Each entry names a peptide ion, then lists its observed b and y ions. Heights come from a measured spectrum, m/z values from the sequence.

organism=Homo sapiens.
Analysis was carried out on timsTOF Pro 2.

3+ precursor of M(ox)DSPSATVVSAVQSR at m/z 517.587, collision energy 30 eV
390.210	370	y3
489.278	286	y4
534.186	110	b5
560.315	981	y5
605.224	330	b6
647.347	999	y6
706.271	154	b7
746.416	599	y7
805.340	57	b8
845.484	286	y8
904.408	172	b9
946.532	273	y9

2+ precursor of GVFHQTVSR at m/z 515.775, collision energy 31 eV
262.151	47	y2
304.166	57	b3
361.219	156	y3
441.224	137	b4
462.267	96	y4
569.283	162	b5
590.326	999	y5
670.331	45	b6
727.385	393	y6
769.399	49	b7
874.453	58	y7

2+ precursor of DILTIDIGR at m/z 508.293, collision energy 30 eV
229.118	280	b2
345.224	360	y3
443.250	295	b4
460.251	447	y4
573.336	272	y5
674.383	999	y6
787.467	500	y7

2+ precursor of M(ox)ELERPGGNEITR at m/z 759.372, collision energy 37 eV
389.251	178	y3
390.169	548	b3
518.293	185	y4
519.212	999	b4
675.313	318	b5
689.358	525	y6
843.432	799	y8
1242.578	178	b11
1343.626	681	b12

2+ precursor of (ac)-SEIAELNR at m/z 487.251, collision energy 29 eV
259.092	185	b2
289.162	187	y2
372.177	90	b3
402.246	306	y3
531.289	646	y4
572.256	148	b5
602.326	999	y5
685.340	123	b6
715.410	652	y6
799.383	90	b7
844.452	193	y7